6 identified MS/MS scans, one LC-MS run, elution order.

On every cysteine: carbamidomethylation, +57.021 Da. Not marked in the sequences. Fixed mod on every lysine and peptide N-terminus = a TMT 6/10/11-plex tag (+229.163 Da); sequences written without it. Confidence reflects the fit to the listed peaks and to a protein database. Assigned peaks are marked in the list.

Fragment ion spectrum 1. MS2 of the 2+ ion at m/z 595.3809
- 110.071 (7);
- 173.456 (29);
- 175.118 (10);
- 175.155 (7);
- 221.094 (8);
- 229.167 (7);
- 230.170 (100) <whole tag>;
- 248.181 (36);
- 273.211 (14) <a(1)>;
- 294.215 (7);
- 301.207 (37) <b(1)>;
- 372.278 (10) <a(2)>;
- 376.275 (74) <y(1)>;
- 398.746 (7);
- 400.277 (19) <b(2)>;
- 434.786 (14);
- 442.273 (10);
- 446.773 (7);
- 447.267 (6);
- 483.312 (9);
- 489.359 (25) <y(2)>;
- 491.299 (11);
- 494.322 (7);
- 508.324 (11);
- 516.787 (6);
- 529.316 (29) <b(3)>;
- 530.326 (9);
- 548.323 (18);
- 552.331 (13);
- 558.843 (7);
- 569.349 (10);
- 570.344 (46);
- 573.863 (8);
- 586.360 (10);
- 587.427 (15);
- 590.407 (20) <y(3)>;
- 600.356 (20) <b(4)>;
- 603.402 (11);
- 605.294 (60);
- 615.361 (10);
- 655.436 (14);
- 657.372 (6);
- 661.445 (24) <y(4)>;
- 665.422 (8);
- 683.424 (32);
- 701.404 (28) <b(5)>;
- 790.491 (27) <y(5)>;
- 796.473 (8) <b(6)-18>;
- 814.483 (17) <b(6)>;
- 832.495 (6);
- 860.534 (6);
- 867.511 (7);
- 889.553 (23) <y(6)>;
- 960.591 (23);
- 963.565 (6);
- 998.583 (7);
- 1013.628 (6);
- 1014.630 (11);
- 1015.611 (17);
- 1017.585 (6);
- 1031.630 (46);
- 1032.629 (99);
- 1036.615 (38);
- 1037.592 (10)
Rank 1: AVEATLK
Certainty: near certain
Modifications: only the fixed ones; Calculated mass: 1188.7484 Da; Precursor mass error: -0.9 ppm; Intensity explained: 38%; Bonds covered: 6 of 6; Measured neutral mass: 1188.747 Da

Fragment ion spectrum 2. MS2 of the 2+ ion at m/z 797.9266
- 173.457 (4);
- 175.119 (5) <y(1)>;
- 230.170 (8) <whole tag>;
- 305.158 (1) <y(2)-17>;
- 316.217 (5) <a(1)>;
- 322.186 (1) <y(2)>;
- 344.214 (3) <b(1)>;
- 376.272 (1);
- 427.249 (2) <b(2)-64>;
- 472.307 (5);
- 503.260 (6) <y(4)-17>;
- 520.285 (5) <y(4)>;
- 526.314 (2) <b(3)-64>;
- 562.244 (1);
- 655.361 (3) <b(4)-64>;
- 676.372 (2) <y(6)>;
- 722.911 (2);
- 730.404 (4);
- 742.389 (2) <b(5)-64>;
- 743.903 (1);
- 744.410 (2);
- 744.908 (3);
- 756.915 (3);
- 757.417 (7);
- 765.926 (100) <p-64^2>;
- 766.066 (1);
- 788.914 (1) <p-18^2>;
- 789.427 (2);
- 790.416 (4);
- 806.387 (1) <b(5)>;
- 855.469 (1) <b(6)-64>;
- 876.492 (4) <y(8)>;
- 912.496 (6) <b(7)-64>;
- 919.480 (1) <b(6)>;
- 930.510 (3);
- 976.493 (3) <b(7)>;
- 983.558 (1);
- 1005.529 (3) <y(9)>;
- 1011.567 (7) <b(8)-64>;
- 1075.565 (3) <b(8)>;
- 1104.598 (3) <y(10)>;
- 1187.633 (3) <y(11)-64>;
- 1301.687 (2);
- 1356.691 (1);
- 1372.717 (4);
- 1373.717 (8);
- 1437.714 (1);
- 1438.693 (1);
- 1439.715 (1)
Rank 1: NM[Oxidation]VESLGVPTFR
Certainty: near certain
Modifications: oxidation on M2; Calculated mass: 1593.8388 Da; Precursor mass error: -0.1 ppm; Intensity explained: 74%; Bonds covered: 10 of 11; Measured neutral mass: 1593.839 Da

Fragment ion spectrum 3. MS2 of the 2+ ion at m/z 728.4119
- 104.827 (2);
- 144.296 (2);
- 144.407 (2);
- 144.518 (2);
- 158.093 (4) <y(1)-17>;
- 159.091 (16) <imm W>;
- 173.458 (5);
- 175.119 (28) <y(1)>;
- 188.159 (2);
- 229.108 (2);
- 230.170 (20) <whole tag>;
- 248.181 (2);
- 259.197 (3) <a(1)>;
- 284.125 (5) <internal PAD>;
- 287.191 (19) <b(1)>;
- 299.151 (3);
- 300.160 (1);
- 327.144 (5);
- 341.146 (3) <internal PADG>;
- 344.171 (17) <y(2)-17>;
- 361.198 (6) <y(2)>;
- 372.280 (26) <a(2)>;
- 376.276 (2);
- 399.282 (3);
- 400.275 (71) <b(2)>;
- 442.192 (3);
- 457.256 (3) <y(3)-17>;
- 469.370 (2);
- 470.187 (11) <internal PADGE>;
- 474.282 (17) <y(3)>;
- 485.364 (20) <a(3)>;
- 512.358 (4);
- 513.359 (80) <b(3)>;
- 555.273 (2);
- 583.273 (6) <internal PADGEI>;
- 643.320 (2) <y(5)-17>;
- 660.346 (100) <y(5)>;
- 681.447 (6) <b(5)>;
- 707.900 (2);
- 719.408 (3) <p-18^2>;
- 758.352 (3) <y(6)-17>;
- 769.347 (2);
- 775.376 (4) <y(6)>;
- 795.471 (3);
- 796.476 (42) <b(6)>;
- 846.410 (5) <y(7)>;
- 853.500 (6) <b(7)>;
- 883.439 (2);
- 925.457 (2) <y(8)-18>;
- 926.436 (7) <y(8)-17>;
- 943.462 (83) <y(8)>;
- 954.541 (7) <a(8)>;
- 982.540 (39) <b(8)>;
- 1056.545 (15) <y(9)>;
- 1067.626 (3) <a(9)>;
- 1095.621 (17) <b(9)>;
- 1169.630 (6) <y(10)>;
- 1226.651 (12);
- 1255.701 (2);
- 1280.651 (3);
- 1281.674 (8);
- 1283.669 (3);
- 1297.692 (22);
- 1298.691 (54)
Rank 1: GLIPADGEIWR
Certainty: near certain
Modifications: only the fixed ones; Calculated mass: 1454.8085 Da; Precursor mass error: +0.5 ppm; Intensity explained: 82%; Bonds covered: 10 of 10; Measured neutral mass: 1454.809 Da

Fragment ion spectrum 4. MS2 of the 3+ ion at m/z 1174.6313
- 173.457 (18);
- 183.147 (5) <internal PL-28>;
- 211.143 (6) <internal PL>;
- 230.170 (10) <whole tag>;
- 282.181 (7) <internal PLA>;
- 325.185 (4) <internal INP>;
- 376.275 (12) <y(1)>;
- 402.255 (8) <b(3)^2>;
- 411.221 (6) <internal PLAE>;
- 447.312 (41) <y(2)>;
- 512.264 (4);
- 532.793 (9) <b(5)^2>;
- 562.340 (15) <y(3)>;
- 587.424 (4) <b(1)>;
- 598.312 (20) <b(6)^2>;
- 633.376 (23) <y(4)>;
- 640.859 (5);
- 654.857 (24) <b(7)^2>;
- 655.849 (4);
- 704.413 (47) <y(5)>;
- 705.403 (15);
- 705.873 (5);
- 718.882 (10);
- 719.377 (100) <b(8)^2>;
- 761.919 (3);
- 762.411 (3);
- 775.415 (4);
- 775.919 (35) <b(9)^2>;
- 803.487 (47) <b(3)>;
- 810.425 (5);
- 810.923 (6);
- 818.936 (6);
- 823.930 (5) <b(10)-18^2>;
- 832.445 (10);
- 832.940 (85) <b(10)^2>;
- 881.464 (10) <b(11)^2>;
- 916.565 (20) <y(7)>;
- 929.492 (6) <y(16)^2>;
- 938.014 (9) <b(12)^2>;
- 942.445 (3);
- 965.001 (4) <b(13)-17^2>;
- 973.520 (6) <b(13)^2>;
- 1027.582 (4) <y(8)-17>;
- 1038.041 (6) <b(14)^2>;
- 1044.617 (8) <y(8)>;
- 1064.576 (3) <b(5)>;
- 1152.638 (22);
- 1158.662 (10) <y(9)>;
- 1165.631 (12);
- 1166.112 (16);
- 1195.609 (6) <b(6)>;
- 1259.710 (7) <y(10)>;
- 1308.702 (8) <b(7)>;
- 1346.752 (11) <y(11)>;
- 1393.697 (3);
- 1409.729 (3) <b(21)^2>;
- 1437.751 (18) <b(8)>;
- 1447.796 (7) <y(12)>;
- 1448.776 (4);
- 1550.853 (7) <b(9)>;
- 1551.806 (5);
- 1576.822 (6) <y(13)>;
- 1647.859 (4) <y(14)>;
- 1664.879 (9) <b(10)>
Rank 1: KTDCTMLEINPLAETSTNQLVAADAK
Certainty: near certain
Modifications: only the fixed ones; Calculated mass: 3520.8726 Da; Precursor mass error: -0.1 ppm; Intensity explained: 81%; Bonds covered: 22 of 25; Measured neutral mass: 3520.872 Da

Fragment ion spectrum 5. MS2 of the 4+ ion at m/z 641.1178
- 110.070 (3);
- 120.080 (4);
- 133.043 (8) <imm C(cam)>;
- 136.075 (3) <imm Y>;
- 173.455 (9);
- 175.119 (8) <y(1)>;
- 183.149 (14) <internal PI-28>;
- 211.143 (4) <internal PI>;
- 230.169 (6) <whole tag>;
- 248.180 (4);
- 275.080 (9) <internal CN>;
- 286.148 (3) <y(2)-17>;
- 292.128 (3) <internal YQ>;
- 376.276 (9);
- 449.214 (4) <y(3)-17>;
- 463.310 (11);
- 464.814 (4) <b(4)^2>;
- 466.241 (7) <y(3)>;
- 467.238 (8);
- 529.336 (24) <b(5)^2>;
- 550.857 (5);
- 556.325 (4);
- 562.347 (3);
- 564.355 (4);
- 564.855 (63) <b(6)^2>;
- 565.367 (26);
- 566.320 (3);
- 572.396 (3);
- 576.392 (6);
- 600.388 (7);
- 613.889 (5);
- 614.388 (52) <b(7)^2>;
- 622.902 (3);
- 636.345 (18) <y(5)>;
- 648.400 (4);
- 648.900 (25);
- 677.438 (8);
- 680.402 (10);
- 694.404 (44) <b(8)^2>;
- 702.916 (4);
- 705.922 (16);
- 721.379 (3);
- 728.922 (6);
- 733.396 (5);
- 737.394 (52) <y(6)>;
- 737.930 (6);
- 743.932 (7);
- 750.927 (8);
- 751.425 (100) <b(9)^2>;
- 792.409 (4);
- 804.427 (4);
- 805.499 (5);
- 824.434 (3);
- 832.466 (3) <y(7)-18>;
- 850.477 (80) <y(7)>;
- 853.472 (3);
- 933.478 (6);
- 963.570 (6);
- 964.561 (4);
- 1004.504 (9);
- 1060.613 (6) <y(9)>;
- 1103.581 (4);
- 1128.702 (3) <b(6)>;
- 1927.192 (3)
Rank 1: LKEVEAVCNPIITAVYQR
Certainty: near certain
Modifications: only the fixed ones; Calculated mass: 2560.4453 Da; Precursor mass error: -1.2 ppm; Intensity explained: 66%; Bonds covered: 11 of 17; Measured neutral mass: 2560.442 Da

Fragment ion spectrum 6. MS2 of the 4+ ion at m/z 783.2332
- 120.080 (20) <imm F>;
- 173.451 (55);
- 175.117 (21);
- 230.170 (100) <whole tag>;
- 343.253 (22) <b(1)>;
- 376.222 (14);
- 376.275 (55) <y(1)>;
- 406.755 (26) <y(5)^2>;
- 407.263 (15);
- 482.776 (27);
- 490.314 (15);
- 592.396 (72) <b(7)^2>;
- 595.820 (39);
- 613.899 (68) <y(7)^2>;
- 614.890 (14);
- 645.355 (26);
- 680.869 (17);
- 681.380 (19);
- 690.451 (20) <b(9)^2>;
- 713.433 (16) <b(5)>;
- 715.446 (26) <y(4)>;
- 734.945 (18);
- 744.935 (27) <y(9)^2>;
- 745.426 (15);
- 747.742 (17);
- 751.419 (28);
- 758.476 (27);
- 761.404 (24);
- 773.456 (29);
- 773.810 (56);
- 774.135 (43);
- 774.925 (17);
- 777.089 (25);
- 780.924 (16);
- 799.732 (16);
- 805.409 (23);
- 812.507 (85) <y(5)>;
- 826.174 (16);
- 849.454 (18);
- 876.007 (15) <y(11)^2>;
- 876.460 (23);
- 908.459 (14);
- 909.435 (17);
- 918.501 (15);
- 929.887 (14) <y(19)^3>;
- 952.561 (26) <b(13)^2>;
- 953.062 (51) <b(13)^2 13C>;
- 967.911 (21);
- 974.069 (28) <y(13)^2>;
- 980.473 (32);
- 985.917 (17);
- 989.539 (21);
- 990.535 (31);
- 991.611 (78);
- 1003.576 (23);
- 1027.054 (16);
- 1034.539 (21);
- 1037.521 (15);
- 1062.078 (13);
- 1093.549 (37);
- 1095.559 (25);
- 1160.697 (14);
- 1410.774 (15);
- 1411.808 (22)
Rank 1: LLEAGIKPVYVFDGKPPELK
Certainty: very likely
Modifications: only the fixed ones; Calculated mass: 3128.9025 Da; Precursor mass error: +0.4 ppm; Intensity explained: 37%; Bonds covered: 9 of 19; Measured neutral mass: 3128.904 Da

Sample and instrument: Sample from Arabidopsis thaliana. Sample conditions: material: seedling. The digest was prepared with trypsin. Peptides were fragmented with HCD and the spectra were recorded on Q Exactive.